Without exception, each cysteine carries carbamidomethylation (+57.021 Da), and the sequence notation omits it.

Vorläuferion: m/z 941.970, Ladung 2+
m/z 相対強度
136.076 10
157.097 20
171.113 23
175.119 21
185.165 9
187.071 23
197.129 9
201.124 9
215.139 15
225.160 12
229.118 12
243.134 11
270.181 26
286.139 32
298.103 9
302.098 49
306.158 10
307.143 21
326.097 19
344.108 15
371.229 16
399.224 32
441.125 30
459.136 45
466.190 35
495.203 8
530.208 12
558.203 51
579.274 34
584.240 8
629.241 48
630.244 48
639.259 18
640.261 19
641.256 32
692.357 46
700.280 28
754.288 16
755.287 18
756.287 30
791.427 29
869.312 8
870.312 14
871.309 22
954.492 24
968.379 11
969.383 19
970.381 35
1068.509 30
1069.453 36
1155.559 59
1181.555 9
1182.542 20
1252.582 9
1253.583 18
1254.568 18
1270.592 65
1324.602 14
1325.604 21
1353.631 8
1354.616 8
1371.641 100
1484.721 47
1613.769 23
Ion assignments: y(1) at 175.119; y(2) at 306.158; y(3) at 466.190; y(4) at 579.274; y(5) at 692.357; y(6) at 791.427; y(7) at 954.492; y(9) at 1155.559; y(10) at 1270.592; y(11) at 1371.641; y(12) at 1484.721; y(13) at 1613.769; b(2) at 171.113; b(3) at 270.181; b(4) at 399.224; y(10)-H2O at 1252.582; y(11)-H2O at 1353.631; y(11)-NH3 at 1354.616; a(4) at 371.229; int GVE at 286.139; immonium Y at 136.076
Candidate peptides:
#1 IGVELTDSNYVLLCMR | 99%
Modified residues: only the fixed ones | Theoretical neutral mass: 1881.9329 Da | Matched intensity: 42% | Cleavages seen: 13 of 15 | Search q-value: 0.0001 | Protein match: phosphoenolpyruvate carboxykinase (GTP) (DPMN_174514, A0A9D4E6I1) | Position in protein: 174-189

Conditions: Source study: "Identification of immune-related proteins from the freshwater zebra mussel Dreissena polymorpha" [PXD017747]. The sample derives from Dreissena polymorpha. Digestion of the proteins employed trypsin. Recorded on Q Exactive HF.